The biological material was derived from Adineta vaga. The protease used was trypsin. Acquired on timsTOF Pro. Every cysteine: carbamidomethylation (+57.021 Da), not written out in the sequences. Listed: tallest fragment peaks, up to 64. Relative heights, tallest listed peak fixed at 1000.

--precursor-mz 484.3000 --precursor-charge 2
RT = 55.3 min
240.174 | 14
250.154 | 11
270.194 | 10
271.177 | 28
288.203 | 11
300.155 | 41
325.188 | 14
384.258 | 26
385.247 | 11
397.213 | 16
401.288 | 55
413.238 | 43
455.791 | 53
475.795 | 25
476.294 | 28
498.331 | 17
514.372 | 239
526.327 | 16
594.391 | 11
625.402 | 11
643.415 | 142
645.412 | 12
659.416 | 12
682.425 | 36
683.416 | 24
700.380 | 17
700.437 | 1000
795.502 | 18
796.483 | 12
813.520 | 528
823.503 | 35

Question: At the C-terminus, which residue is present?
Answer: Arginine, R.

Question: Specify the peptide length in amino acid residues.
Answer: 9 residues long.

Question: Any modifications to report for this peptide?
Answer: No, none to report.

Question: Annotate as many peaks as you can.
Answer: 288.20: y2 +IR | 401.29: y3 +L | 514.37: y4 +I | 643.42: y5 +E | 700.44: y6 +G | 813.52: y7 +L | 455.79: y8++ +P | 325.19: b4 | 270.19: y2-H2O | 271.18: y2-NH3 | 384.26: y3-NH3 | 625.40: y5-H2O | 682.43: y6-H2O | 683.42: y6-NH3 | 250.15: b3-H2O | 240.17: a3 | 300.16: internal LGE | 413.24: internal LGEI

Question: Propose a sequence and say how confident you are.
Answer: GPLGEILIR (confident)

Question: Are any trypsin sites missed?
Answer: Count: 0.